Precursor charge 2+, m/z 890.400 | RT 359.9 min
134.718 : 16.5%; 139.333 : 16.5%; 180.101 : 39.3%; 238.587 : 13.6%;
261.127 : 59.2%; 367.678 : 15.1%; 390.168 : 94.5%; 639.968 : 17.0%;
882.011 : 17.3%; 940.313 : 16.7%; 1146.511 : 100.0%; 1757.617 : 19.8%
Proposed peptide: LM[Oxidation]EIMPGDEAPEFER (60%)
Precursor neutral mass: 1778.785 Da
Ion assignments: b2 at 261.127, b3 at 390.168, y10 at 1146.511

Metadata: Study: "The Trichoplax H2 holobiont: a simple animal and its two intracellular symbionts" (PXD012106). The origin of the sample is Trichoplax sp. H2. Recorded for this sample: material: whole animals. Peptides were produced with trypsin as the protease. Spectra were acquired by HCD fragmentation; the instrument was Q Exactive.